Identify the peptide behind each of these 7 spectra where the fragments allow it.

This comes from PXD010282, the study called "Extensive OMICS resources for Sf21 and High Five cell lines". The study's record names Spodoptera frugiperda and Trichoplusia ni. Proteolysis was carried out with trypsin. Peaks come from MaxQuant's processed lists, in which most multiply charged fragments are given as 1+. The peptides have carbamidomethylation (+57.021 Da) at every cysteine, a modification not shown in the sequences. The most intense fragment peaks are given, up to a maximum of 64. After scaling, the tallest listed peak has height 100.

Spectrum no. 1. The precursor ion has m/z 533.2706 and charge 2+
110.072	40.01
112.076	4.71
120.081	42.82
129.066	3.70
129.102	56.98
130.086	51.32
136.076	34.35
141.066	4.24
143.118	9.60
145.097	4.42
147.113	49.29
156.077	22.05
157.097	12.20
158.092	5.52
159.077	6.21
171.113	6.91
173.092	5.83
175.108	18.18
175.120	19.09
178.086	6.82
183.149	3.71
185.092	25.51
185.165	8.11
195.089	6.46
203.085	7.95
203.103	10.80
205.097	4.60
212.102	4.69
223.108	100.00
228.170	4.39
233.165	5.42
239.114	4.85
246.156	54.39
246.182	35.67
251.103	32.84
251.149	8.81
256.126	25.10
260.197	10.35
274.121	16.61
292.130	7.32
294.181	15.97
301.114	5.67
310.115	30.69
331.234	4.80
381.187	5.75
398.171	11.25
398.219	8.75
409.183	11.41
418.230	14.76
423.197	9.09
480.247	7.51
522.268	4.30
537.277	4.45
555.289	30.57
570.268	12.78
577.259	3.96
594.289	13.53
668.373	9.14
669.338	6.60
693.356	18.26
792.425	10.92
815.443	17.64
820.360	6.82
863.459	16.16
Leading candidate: SYFLHGDVK
Probability correct: 0.99
Error: -2.3 ppm | Measured neutral mass: 1064.527 Da
Peak labels:
110.072	40.01 <imm(H)>
112.076	4.71 <unassigned>
120.081	42.82 <imm(F)>
129.066	3.70 <unassigned>
129.102	56.98 <y1-H2O>
130.086	51.32 <y1-NH3>
136.076	34.35 <imm(Y)>
141.066	4.24 <unassigned>
143.118	9.60 <unassigned>
145.097	4.42 <unassigned>
147.113	49.29 <y1>
156.077	22.05 <unassigned>
157.097	12.20 <unassigned>
158.092	5.52 <unassigned>
159.077	6.21 <unassigned>
171.113	6.91 <unassigned>
173.092	5.83 <unassigned>
175.108	18.18 <unassigned>
175.120	19.09 <unassigned>
178.086	6.82 <unassigned>
183.149	3.71 <unassigned>
185.092	25.51 <unassigned>
185.165	8.11 <unassigned>
195.089	6.46 <int. HG>
203.085	7.95 <unassigned>
203.103	10.80 <unassigned>
205.097	4.60 <unassigned>
212.102	4.69 <unassigned>
223.108	100.00 <a2>
228.170	4.39 <y2-H2O>
233.165	5.42 <unassigned>
239.114	4.85 <unassigned>
246.156	54.39 <unassigned>
246.182	35.67 <y2>
251.103	32.84 <b2>
251.149	8.81 <int. LH>
256.126	25.10 <unassigned>
260.197	10.35 <unassigned>
274.121	16.61 <unassigned>
292.130	7.32 <unassigned>
294.181	15.97 <unassigned>
301.114	5.67 <unassigned>
310.115	30.69 <int. HGD>
331.234	4.80 <unassigned>
381.187	5.75 <unassigned>
398.171	11.25 <b3>
398.219	8.75 <int. FLH>
409.183	11.41 <int. HGDV>
418.230	14.76 <y4>
423.197	9.09 <int. LHGD>
480.247	7.51 <unassigned>
522.268	4.30 <unassigned>
537.277	4.45 <y5-H2O>
555.289	30.57 <y5>
570.268	12.78 <unassigned>
577.259	3.96 <unassigned>
594.289	13.53 <unassigned>
668.373	9.14 <y6>
669.338	6.60 <unassigned>
693.356	18.26 <unassigned>
792.425	10.92 <unassigned>
815.443	17.64 <y7>
820.360	6.82 <b7>
863.459	16.16 <unassigned>

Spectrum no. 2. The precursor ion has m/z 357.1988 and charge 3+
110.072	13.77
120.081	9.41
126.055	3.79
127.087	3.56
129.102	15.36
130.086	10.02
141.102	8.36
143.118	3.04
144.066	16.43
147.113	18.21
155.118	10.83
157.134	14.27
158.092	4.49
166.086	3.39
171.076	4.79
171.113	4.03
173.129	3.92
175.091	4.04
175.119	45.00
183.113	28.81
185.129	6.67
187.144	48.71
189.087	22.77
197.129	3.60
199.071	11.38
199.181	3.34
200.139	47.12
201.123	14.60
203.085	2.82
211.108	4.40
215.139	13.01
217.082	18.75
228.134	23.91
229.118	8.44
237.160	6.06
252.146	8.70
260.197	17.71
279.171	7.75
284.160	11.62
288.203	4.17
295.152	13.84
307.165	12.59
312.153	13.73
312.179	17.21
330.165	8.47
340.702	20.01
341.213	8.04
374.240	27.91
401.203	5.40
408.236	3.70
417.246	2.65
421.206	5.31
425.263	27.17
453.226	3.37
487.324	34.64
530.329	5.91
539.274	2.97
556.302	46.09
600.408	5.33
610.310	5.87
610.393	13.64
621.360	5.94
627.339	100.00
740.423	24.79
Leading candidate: IDTLAMIHR
Probability correct: 0.99
Error: -0.4 ppm | Measured neutral mass: 1068.575 Da
Peak labels:
110.072	13.77 <imm(H)>
120.081	9.41 <unassigned>
126.055	3.79 <unassigned>
127.087	3.56 <unassigned>
129.102	15.36 <unassigned>
130.086	10.02 <unassigned>
141.102	8.36 <unassigned>
143.118	3.04 <unassigned>
144.066	16.43 <unassigned>
147.113	18.21 <unassigned>
155.118	10.83 <unassigned>
157.134	14.27 <unassigned>
158.092	4.49 <y1-NH3>
166.086	3.39 <unassigned>
171.076	4.79 <unassigned>
171.113	4.03 <unassigned>
173.129	3.92 <unassigned>
175.091	4.04 <unassigned>
175.119	45.00 <y1>
183.113	28.81 <unassigned>
185.129	6.67 <unassigned>
187.144	48.71 <unassigned>
189.087	22.77 <unassigned>
197.129	3.60 <unassigned>
199.071	11.38 <unassigned>
199.181	3.34 <unassigned>
200.139	47.12 <unassigned>
201.123	14.60 <a2>
203.085	2.82 <unassigned>
211.108	4.40 <b2-H2O>
215.139	13.01 <unassigned>
217.082	18.75 <unassigned>
228.134	23.91 <unassigned>
229.118	8.44 <b2>
237.160	6.06 <unassigned>
252.146	8.70 <unassigned>
260.197	17.71 <unassigned>
279.171	7.75 <unassigned>
284.160	11.62 <unassigned>
288.203	4.17 <unassigned>
295.152	13.84 <y2-NH3>
307.165	12.59 <unassigned>
312.153	13.73 <b3-H2O>
312.179	17.21 <y2>
330.165	8.47 <b3>
340.702	20.01 <unassigned>
341.213	8.04 <unassigned>
374.240	27.91 <unassigned>
401.203	5.40 <int. DTLA>
408.236	3.70 <y3-NH3>
417.246	2.65 <unassigned>
421.206	5.31 <unassigned>
425.263	27.17 <y3>
453.226	3.37 <int. AMIH>
487.324	34.64 <unassigned>
530.329	5.91 <unassigned>
539.274	2.97 <y4-NH3>
556.302	46.09 <y4>
600.408	5.33 <unassigned>
610.310	5.87 <y5-NH3>
610.393	13.64 <unassigned>
621.360	5.94 <unassigned>
627.339	100.00 <y5>
740.423	24.79 <y6>

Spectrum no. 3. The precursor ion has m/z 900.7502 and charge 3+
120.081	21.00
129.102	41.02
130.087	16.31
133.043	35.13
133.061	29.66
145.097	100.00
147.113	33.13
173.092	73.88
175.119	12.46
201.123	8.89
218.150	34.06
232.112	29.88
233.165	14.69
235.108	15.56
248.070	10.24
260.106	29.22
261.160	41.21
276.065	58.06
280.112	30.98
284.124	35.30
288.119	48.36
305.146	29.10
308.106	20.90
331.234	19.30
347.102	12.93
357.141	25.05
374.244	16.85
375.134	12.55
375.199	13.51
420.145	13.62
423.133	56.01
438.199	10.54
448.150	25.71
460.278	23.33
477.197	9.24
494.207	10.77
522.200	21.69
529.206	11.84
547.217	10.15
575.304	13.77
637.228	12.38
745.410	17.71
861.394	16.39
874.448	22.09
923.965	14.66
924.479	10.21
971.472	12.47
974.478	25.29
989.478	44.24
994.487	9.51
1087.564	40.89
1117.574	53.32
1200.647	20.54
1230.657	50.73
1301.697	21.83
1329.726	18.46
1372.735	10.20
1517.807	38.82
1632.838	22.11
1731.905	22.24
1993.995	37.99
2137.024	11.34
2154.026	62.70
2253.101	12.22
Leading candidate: TADCVCFDVDSTVIKDEGIDELAK
Probability correct: 0.99
Error: -0.7 ppm | Taxon: Spodoptera frugiperda | Measured neutral mass: 2699.229 Da
Peak labels:
120.081	21.00 <imm(F)>
129.102	41.02 <y1-H2O>
130.087	16.31 <y1-NH3>
133.043	35.13 <imm(C(cam))>
133.061	29.66 <unassigned>
145.097	100.00 <a2>
147.113	33.13 <y1>
173.092	73.88 <b2>
175.119	12.46 <unassigned>
201.123	8.89 <y2-NH3>
218.150	34.06 <y2>
232.112	29.88 <int. CV-CO>
233.165	14.69 <unassigned>
235.108	15.56 <unassigned>
248.070	10.24 <int. DC-CO>
260.106	29.22 <int. CV>
261.160	41.21 <unassigned>
276.065	58.06 <int. DC>
280.112	30.98 <int. CF-CO>
284.124	35.30 <unassigned>
288.119	48.36 <b3>
305.146	29.10 <unassigned>
308.106	20.90 <int. CF>
331.234	19.30 <y3>
347.102	12.93 <int. ADC>
357.141	25.05 <unassigned>
374.244	16.85 <unassigned>
375.134	12.55 <int. DCV>
375.199	13.51 <unassigned>
420.145	13.62 <unassigned>
423.133	56.01 <int. CFD>
438.199	10.54 <unassigned>
448.150	25.71 <b4>
460.278	23.33 <y4>
477.197	9.24 <int. FDVD>
494.207	10.77 <unassigned>
522.200	21.69 <int. VCFD>
529.206	11.84 <b5-H2O>
547.217	10.15 <b5>
575.304	13.77 <y5>
637.228	12.38 <unassigned>
745.410	17.71 <y7>
861.394	16.39 <unassigned>
874.448	22.09 <y8>
923.965	14.66 <y17++>
924.479	10.21 <unassigned>
971.472	12.47 <y9-H2O>
974.478	25.29 <unassigned>
989.478	44.24 <y9>
994.487	9.51 <unassigned>
1087.564	40.89 <unassigned>
1117.574	53.32 <y10>
1200.647	20.54 <unassigned>
1230.657	50.73 <y11>
1301.697	21.83 <unassigned>
1329.726	18.46 <y12>
1372.735	10.20 <unassigned>
1517.807	38.82 <y14>
1632.838	22.11 <y15>
1731.905	22.24 <y16>
1993.995	37.99 <y18>
2137.024	11.34 <unassigned>
2154.026	62.70 <y19>
2253.101	12.22 <y20>

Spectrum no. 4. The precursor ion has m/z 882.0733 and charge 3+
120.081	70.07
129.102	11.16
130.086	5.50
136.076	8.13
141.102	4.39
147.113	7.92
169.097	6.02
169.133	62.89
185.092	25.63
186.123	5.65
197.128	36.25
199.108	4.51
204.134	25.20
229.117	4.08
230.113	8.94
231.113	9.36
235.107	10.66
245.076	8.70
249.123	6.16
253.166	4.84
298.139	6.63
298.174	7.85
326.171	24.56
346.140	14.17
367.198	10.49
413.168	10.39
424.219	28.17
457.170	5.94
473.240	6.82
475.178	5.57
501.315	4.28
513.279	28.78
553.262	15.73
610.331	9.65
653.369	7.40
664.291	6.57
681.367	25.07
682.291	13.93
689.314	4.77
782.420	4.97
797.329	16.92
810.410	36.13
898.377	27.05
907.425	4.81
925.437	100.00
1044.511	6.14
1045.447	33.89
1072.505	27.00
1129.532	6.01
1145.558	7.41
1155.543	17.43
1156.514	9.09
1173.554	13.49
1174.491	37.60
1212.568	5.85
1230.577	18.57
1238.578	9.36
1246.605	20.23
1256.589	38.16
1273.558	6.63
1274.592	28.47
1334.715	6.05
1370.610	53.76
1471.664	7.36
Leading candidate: LRENPAEDFTTPVEFTDEEGYGK
Probability correct: 0.50
Lower-ranked matches: IRENPAEDFTTPVEFTDEEGYGK, probability 0.50
The I/L forms fit the peaks equally well.
Measured neutral mass: 2643.198 Da
Peak labels, assuming the first:
120.081	70.07 <imm(F)>
129.102	11.16 <y1-H2O>
130.086	5.50 <y1-NH3>
136.076	8.13 <imm(Y)>
141.102	4.39 <int. PA-CO>
147.113	7.92 <y1>
169.097	6.02 <int. PA>
169.133	62.89 <int. PV-CO>
185.092	25.63 <unassigned>
186.123	5.65 <y2-H2O>
197.128	36.25 <int. PV>
199.108	4.51 <int. TP>
204.134	25.20 <y2>
229.117	4.08 <int. VE>
230.113	8.94 <unassigned>
231.113	9.36 <int. FT-H2O>
235.107	10.66 <unassigned>
245.076	8.70 <int. ED>
249.123	6.16 <int. FT>
253.166	4.84 <b2-NH3>
298.139	6.63 <int. PAE>
298.174	7.85 <int. TPV>
326.171	24.56 <int. PVE>
346.140	14.17 <unassigned>
367.198	10.49 <y3>
413.168	10.39 <int. PAED>
424.219	28.17 <y4>
457.170	5.94 <unassigned>
473.240	6.82 <int. PVEF>
475.178	5.57 <unassigned>
501.315	4.28 <unassigned>
513.279	28.78 <b4>
553.262	15.73 <y5>
610.331	9.65 <b5>
653.369	7.40 <a6>
664.291	6.57 <y6-H2O>
681.367	25.07 <b6>
682.291	13.93 <unassigned>
689.314	4.77 <int. PVEFTD>
782.420	4.97 <a7>
797.329	16.92 <y7>
810.410	36.13 <b7>
898.377	27.05 <y8>
907.425	4.81 <b8-H2O>
925.437	100.00 <b8>
1044.511	6.14 <a9>
1045.447	33.89 <y9>
1072.505	27.00 <b9>
1129.532	6.01 <unassigned>
1145.558	7.41 <a10>
1155.543	17.43 <b10-H2O>
1156.514	9.09 <unassigned>
1173.554	13.49 <b10>
1174.491	37.60 <y10>
1212.568	5.85 <unassigned>
1230.577	18.57 <unassigned>
1238.578	9.36 <unassigned>
1246.605	20.23 <a11>
1256.589	38.16 <b11-H2O>
1273.558	6.63 <y11>
1274.592	28.47 <b11>
1334.715	6.05 <unassigned>
1370.610	53.76 <y12>
1471.664	7.36 <y13>

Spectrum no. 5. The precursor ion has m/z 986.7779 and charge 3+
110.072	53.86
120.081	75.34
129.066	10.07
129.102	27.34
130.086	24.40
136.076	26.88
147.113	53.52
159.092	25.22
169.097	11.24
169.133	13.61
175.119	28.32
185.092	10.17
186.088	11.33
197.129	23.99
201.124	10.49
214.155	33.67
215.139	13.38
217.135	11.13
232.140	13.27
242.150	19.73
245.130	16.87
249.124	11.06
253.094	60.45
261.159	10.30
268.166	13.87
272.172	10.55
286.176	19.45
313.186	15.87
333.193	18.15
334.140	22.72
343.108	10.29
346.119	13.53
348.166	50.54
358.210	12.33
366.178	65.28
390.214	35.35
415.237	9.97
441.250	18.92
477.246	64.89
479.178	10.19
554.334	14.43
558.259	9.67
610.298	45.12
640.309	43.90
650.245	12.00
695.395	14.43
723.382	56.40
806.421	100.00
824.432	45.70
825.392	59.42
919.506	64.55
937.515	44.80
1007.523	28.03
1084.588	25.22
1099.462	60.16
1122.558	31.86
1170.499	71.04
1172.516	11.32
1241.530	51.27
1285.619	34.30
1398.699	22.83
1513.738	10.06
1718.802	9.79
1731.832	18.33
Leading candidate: HDLPFITIFTDDGNMAANCGQYSGWK
Probability correct: 0.99
Error: +0.2 ppm | Measured neutral mass: 2957.312 Da
Peak labels:
110.072	53.86 <imm(H)>
120.081	75.34 <imm(F)>
129.066	10.07 <unassigned>
129.102	27.34 <y1-H2O>
130.086	24.40 <y1-NH3>
136.076	26.88 <imm(Y)>
147.113	53.52 <y1>
159.092	25.22 <imm(W)>
169.097	11.24 <unassigned>
169.133	13.61 <unassigned>
175.119	28.32 <unassigned>
185.092	10.17 <unassigned>
186.088	11.33 <int. AN>
197.129	23.99 <int. IT-H2O>
201.124	10.49 <unassigned>
214.155	33.67 <unassigned>
215.139	13.38 <int. IT>
217.135	11.13 <int. PF-CO>
232.140	13.27 <unassigned>
242.150	19.73 <unassigned>
245.130	16.87 <int. PF>
249.124	11.06 <int. FT>
253.094	60.45 <b2>
261.159	10.30 <int. FI>
268.166	13.87 <unassigned>
272.172	10.55 <unassigned>
286.176	19.45 <unassigned>
313.186	15.87 <unassigned>
333.193	18.15 <y2>
334.140	22.72 <unassigned>
343.108	10.29 <unassigned>
346.119	13.53 <int. ANC>
348.166	50.54 <b3-H2O>
358.210	12.33 <int. LPF>
366.178	65.28 <b3>
390.214	35.35 <y3>
415.237	9.97 <unassigned>
441.250	18.92 <unassigned>
477.246	64.89 <y4>
479.178	10.19 <int. FTDD>
554.334	14.43 <unassigned>
558.259	9.67 <unassigned>
610.298	45.12 <b5>
640.309	43.90 <y5>
650.245	12.00 <unassigned>
695.395	14.43 <unassigned>
723.382	56.40 <b6>
806.421	100.00 <b7-H2O>
824.432	45.70 <b7>
825.392	59.42 <y7>
919.506	64.55 <b8-H2O>
937.515	44.80 <b8>
1007.523	28.03 <unassigned>
1084.588	25.22 <b9>
1099.462	60.16 <y9>
1122.558	31.86 <unassigned>
1170.499	71.04 <y10>
1172.516	11.32 <unassigned>
1241.530	51.27 <y11>
1285.619	34.30 <unassigned>
1398.699	22.83 <unassigned>
1513.738	10.06 <unassigned>
1718.802	9.79 <unassigned>
1731.832	18.33 <unassigned>

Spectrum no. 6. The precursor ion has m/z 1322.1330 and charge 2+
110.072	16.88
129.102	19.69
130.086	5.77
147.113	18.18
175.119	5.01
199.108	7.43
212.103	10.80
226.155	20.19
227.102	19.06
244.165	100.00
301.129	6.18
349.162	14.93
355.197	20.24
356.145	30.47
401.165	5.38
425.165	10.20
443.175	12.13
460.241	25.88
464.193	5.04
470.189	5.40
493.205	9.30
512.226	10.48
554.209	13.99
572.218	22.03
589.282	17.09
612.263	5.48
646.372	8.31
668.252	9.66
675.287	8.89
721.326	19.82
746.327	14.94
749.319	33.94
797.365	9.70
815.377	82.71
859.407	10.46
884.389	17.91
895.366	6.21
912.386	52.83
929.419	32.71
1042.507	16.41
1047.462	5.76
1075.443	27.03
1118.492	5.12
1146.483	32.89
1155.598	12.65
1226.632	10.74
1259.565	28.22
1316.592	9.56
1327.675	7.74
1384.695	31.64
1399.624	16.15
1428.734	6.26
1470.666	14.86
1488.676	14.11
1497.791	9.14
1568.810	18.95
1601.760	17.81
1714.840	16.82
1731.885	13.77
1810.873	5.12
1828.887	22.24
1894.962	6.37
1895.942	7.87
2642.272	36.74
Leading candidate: LGDDPNHYYALGTALLNPEESEPK
Probability correct: 0.99
Error: +0.5 ppm | Measured neutral mass: 2642.251 Da
Peak labels:
110.072	16.88 <imm(H)>
129.102	19.69 <y1-H2O>
130.086	5.77 <y1-NH3>
147.113	18.18 <y1>
175.119	5.01 <unassigned>
199.108	7.43 <int. PE-CO>
212.103	10.80 <int. PN>
226.155	20.19 <y2-H2O>
227.102	19.06 <int. PE>
244.165	100.00 <y2>
301.129	6.18 <int. HY>
349.162	14.93 <int. PNH>
355.197	20.24 <y3-H2O>
356.145	30.47 <int. PEE>
401.165	5.38 <b4>
425.165	10.20 <unassigned>
443.175	12.13 <int. PEES>
460.241	25.88 <y4>
464.193	5.04 <int. HYY>
470.189	5.40 <int. NPEE>
493.205	9.30 <unassigned>
512.226	10.48 <int. PNHY>
554.209	13.99 <unassigned>
572.218	22.03 <int. PEESE>
589.282	17.09 <y5>
612.263	5.48 <b6>
646.372	8.31 <unassigned>
668.252	9.66 <unassigned>
675.287	8.89 <int. PNHYY>
721.326	19.82 <a7>
746.327	14.94 <int. PNHYYA>
749.319	33.94 <b7>
797.365	9.70 <y7-H2O>
815.377	82.71 <y7>
859.407	10.46 <unassigned>
884.389	17.91 <a8>
895.366	6.21 <b8-NH3>
912.386	52.83 <b8>
929.419	32.71 <y8>
1042.507	16.41 <y9>
1047.462	5.76 <unassigned>
1075.443	27.03 <b9>
1118.492	5.12 <a10>
1146.483	32.89 <b10>
1155.598	12.65 <y10>
1226.632	10.74 <y11>
1259.565	28.22 <b11>
1316.592	9.56 <b12>
1327.675	7.74 <y12>
1384.695	31.64 <y13>
1399.624	16.15 <b13-H2O>
1428.734	6.26 <unassigned>
1470.666	14.86 <b14-H2O>
1488.676	14.11 <b14>
1497.791	9.14 <y14>
1568.810	18.95 <y15>
1601.760	17.81 <b15>
1714.840	16.82 <b16>
1731.885	13.77 <y16>
1810.873	5.12 <b17-H2O>
1828.887	22.24 <b17>
1894.962	6.37 <y17>
1895.942	7.87 <unassigned>
2642.272	36.74 <unassigned>

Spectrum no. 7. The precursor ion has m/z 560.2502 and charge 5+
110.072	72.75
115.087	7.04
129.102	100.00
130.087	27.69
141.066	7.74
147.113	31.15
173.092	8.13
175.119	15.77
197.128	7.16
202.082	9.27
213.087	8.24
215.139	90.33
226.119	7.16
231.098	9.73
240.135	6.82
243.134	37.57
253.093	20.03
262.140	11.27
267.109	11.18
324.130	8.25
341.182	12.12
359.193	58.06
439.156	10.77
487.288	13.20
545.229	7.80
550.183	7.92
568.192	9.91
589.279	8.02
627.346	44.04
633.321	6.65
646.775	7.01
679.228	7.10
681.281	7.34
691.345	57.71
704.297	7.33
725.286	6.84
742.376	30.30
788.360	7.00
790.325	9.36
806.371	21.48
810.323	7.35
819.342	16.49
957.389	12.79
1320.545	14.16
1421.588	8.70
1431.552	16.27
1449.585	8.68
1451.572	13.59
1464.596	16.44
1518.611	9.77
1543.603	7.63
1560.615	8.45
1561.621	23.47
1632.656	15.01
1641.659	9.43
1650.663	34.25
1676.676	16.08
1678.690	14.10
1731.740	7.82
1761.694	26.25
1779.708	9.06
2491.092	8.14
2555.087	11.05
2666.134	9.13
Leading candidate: LEADHDEQKTEEHESNVDGM(+15.99)KPDK
Probability correct: 0.90
Error: +0.1 ppm | Taxon: Spodoptera frugiperda | Measured neutral mass: 2796.215 Da
Peak labels:
110.072	72.75 <imm(H)>
115.087	7.04 <unassigned>
129.102	100.00 <y1-H2O>
130.087	27.69 <y1-NH3>
141.066	7.74 <unassigned>
147.113	31.15 <y1>
173.092	8.13 <unassigned>
175.119	15.77 <unassigned>
197.128	7.16 <unassigned>
202.082	9.27 <int. SN>
213.087	8.24 <int. PD>
215.139	90.33 <a2>
226.119	7.16 <unassigned>
231.098	9.73 <int. TE>
240.135	6.82 <unassigned>
243.134	37.57 <b2>
253.093	20.03 <int. DH>
262.140	11.27 <y2>
267.109	11.18 <int. EH>
324.130	8.25 <int. ADH>
341.182	12.12 <y3-H2O>
359.193	58.06 <y3>
439.156	10.77 <int. ADHD>
487.288	13.20 <y4>
545.229	7.80 <unassigned>
550.183	7.92 <unassigned>
568.192	9.91 <unassigned>
589.279	8.02 <unassigned>
627.346	44.04 <y6-CH4SO>
633.321	6.65 <unassigned>
646.775	7.01 <unassigned>
679.228	7.10 <unassigned>
681.281	7.34 <b6>
691.345	57.71 <y6>
704.297	7.33 <unassigned>
725.286	6.84 <unassigned>
742.376	30.30 <y7-CH4SO>
788.360	7.00 <y7-H2O>
790.325	9.36 <unassigned>
806.371	21.48 <y7>
810.323	7.35 <b7>
819.342	16.49 <unassigned>
957.389	12.79 <unassigned>
1320.545	14.16 <unassigned>
1421.588	8.70 <unassigned>
1431.552	16.27 <unassigned>
1449.585	8.68 <unassigned>
1451.572	13.59 <unassigned>
1464.596	16.44 <unassigned>
1518.611	9.77 <unassigned>
1543.603	7.63 <unassigned>
1560.615	8.45 <unassigned>
1561.621	23.47 <unassigned>
1632.656	15.01 <unassigned>
1641.659	9.43 <unassigned>
1650.663	34.25 <unassigned>
1676.676	16.08 <unassigned>
1678.690	14.10 <unassigned>
1731.740	7.82 <y15>
1761.694	26.25 <unassigned>
1779.708	9.06 <unassigned>
2491.092	8.14 <y22-CH4SO>
2555.087	11.05 <y22>
2666.134	9.13 <y23-H2O>